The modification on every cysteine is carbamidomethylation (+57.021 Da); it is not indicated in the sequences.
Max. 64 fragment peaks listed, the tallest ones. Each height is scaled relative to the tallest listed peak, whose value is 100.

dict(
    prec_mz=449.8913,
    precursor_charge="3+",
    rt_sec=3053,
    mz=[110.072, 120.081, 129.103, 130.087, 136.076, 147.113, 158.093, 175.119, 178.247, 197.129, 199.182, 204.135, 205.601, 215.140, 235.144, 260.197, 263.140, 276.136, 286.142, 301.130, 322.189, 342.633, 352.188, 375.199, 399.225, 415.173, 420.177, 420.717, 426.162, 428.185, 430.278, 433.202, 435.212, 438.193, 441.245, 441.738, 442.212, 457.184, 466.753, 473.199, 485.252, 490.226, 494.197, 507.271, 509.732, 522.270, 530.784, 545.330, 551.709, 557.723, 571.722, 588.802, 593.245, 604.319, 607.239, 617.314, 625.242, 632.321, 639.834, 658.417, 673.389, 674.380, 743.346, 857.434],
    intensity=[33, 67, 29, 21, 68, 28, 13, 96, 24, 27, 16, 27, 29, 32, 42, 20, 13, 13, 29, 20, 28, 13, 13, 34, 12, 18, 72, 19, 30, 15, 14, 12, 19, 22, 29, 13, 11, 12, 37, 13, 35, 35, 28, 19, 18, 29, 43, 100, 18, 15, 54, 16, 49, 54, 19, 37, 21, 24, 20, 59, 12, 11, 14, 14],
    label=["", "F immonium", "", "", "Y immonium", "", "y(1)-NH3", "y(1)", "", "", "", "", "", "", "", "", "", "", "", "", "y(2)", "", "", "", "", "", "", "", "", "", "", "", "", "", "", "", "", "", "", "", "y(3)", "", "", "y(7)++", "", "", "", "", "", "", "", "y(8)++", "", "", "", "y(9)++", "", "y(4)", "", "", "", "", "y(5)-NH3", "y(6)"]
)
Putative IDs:
1. NGYRPQFYFR | 99%
Precursor error: +0.0 ppm | Intensity explained: 24% | Bonds covered: 8 of 9 | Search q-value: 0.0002 | Precursor neutral mass: 1346.652 Da | Cleavage: one end was not made by the enzyme | Residues whose order the peaks leave open: P5-Q6

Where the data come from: Species sampled: Moorella thermoacetica ATCC 39073. The sample: strain: ATCC 39073. Protease used: trypsin. Instrument: Orbitrap Fusion Lumos; fragmentation: HCD.